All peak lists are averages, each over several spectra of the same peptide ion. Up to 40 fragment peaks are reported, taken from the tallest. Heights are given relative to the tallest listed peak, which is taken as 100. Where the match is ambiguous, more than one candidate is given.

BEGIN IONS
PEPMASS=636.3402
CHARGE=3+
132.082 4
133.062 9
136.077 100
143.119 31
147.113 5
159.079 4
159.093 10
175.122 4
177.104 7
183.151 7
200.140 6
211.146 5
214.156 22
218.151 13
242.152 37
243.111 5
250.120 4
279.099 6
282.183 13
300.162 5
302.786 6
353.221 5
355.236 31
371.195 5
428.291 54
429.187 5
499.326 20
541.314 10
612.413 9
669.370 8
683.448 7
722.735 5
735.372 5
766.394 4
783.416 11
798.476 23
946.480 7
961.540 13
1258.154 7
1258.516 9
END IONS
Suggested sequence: [Carbamidomethyl]-LALWQNYYDALAPLAK
Confidence: 99%
Not ruled out: -
Molecular formula: C91H135N21O24
Calculated monoisotopic mass: 1905.9989 Da
Cleavages seen: 13 of 15
Taxon: Escherichia coli
What each peak is:
136.08: imm. Y
143.12: a1+
147.11: y1+
159.09: imm. W
183.15: PL-CO internal
200.14: y2-H2O+
211.15: PL internal
214.16: a2+
218.15: y2+
242.15: b2+
243.11: QN internal
279.10: YD internal
282.18: LAP internal
300.16: DAL internal
353.22: ALAP internal
355.24: b3+
371.20: DALA internal
428.29: y4+
429.19: WQN internal
499.33: y5+
541.31: b4+
612.41: y6+
669.37: b5+
683.45: y7+
766.39: b6-NH3+
783.42: b6+
798.48: y8+
946.48: b7+
961.54: y9+

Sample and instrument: The sample analysed here came from Escherichia coli. Acquired with HCD fragmentation.